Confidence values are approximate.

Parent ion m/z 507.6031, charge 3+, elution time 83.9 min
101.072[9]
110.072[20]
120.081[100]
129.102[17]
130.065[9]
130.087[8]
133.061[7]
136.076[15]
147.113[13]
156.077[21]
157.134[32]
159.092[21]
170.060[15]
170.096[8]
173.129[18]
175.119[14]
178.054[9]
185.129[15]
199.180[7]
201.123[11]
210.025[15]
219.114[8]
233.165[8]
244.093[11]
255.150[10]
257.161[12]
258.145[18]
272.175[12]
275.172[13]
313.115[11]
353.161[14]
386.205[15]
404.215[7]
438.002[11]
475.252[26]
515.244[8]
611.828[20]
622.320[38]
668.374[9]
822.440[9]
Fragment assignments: 147.11 (y1), 275.17 (y2), 404.22 (y3), 475.25 (y4), 622.32 (y5), 822.44 (y7), 185.13 (b2), 515.24 (b5), 129.10 (y1-H2O), 130.09 (y1-NH3), 257.16 (y2-H2O), 258.15 (y2-NH3), 386.21 (y3-H2O), 157.13 (a2), 173.13 (int(SL-CO)), 201.12 (int(SL)), 219.11 (int(FA)), 244.09 (int(DQ)), 101.07 (Imm-Q), 120.08 (Imm-F)
Interpretation: ALDQSLASLFAEQK
Conf.: 0.99
Precursor error: -0.5 ppm | Explained intensity: 60% | Order not fixed by the main ion series: A1-L2, D3-S5, L6-A7, S8-L9

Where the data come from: The sample derives from Homo sapiens. Sample conditions: material: colon tissue; method: LC-MS/MS, Q Exactive HF. Precursors were fragmented using HCD.